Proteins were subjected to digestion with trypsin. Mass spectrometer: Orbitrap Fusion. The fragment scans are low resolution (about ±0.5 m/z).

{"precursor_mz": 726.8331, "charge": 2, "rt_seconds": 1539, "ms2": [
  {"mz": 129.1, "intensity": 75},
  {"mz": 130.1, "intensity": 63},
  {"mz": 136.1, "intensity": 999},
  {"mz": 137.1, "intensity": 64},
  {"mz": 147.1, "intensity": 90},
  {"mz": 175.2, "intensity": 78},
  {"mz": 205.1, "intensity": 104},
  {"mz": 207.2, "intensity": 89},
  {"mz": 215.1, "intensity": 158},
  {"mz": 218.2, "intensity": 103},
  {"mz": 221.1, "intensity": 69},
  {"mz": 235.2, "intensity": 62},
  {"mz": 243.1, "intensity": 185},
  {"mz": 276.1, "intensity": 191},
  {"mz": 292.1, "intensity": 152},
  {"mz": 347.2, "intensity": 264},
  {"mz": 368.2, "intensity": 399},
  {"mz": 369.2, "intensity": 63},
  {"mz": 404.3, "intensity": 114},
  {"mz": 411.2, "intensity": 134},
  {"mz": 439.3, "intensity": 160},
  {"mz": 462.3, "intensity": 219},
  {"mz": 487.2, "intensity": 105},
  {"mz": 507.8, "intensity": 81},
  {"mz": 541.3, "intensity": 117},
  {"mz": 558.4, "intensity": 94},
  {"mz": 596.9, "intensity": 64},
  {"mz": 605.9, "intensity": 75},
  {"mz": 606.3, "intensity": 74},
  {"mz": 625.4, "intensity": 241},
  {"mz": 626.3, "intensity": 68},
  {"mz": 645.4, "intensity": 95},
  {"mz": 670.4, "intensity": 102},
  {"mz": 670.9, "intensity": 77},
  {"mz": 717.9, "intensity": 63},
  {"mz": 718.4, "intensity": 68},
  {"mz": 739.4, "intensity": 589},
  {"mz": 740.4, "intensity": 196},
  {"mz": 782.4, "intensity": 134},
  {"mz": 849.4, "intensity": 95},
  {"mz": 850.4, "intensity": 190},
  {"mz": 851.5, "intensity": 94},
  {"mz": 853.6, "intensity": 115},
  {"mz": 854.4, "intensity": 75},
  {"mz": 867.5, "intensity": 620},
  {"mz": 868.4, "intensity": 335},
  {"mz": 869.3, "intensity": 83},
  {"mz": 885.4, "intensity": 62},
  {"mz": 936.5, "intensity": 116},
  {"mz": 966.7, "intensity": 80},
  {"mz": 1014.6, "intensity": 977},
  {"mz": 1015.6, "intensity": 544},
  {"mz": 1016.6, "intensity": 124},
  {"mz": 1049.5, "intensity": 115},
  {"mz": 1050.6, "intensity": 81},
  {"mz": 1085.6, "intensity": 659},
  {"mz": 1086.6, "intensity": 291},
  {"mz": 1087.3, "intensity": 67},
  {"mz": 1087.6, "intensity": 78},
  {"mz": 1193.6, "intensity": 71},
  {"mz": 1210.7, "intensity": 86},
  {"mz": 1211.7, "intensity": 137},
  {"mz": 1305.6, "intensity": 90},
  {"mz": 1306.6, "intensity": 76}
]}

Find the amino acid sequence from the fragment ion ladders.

The precursor, m/z 726.8331 with charge state 2+, has neutral mass 1451.652 Da.

The y ladder begins at 19.018 (water plus a proton) and is read from the C-terminus:
y1 175.2: +156.2 = R
y2 276.1: +100.9 = T
y3 347.2: +71.1 = A
y4 462.3: +115.1 = D
y5 625.4: +163.1 = Y
y6 739.4: +114.0 = N
y7 867.5: +128.1 = K/Q
y8 1014.6: +147.1 = F
y9 1085.6: +71.0 = A
y11 1305.6: +220.0 = a gap, perhaps G + Y
From the final y ion to the full peptide (MH+): 147.1 = F

b-ion ladder, read starting at the N-terminus, from a single proton (1.007):
b2 205.1: +204.1 = a gap, perhaps F + G, or G + M(+15.99)
b3 368.2: +163.1 = Y
b4 439.3: +71.1 = A

Joining the ladders at b 205.1 and y 1305.6: 57.0 = G

The matched peptide is FGYAFQNYDATR, calculated mass 1451.647 Da. Caveat: nothing in these steps tells K from Q.

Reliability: 0.99
Labelled peaks: 136.1 = immonium Y | 175.2 = y1+ | 205.1 = b2+ | 276.1 = y2+ | 347.2 = y3+ | 368.2 = b3+ | 369.2 = b3+ isotope | 411.2 = a4+ | 439.3 = b4+ | 462.3 = y4+ | 507.8 = y8++ | 558.4 = a5+ | 625.4 = y5+ | 626.3 = y5+ isotope | 717.9 = parent-H2O++ | 739.4 = y6+ | 740.4 = y6+ isotope | 849.4 = y7-H2O+ | 850.4 = y7-NH3+ | 851.5 = y7-NH3+ isotope | 867.5 = y7+ | 868.4 = y7+ isotope | 1014.6 = y8+ | 1015.6 = y8+ isotope | 1085.6 = y9+ | 1086.6 = y9+ isotope | 1305.6 = y11+ | 1306.6 = y11+ isotope